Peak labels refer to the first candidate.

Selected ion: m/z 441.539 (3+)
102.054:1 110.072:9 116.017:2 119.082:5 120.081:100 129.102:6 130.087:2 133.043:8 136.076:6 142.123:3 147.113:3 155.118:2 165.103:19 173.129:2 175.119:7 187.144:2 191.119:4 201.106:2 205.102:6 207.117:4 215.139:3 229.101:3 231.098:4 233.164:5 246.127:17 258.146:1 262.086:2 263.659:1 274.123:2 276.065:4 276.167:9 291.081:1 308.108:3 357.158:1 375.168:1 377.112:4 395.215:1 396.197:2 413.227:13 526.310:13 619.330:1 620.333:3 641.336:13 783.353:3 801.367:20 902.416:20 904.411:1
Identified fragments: immonium H 110.07 | immonium F 120.08 | immonium C(cam) 133.04 | y1 175.12 | int(LT-CO) 187.14 | y3++ 207.12 | int(LT) 215.14 | int(C[Carbamidomethyl]L-CO) 246.13 | int(TC[Carbamidomethyl]) 262.09 | y4++ 263.66 | int(C[Carbamidomethyl]L) 274.12 | int(C[Carbamidomethyl]D) 276.07 | y2 276.17 | b2 308.11 | int(C[Carbamidomethyl]LT-H2O) 357.16 | int(C[Carbamidomethyl]LT) 375.17 | int(TC[Carbamidomethyl]D) 377.11 | y3-H2O 395.22 | y3-NH3 396.20 | y3 413.23 | y4 526.31 | y5 641.34 | y6-H2O 783.35 | y6 801.37 | y7 902.42
Best hit: FC[Carbamidomethyl]LTC[Carbamidomethyl]DIHTR [99%]
Mods: carbamidomethylation on C2 and carbamidomethylation on C5 | Theoretical neutral mass: 1321.5907 Da | Explained intensity: 76% | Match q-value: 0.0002 | Source protein: Coenzyme F420:L-glutamate ligase-like domain-containing protein (TPE_2291, S5ZWJ7) | Position in protein: 193-202

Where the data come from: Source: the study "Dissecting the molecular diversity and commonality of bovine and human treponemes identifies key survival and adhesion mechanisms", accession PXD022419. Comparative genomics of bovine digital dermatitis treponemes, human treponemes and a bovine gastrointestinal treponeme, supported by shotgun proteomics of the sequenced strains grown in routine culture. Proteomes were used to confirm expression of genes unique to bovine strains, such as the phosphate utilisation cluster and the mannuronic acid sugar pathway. Recorded for this sample: organism: Treponema pedis; material: cell pellet. Proteolysis: trypsin. The instrument in this experiment was Q Exactive.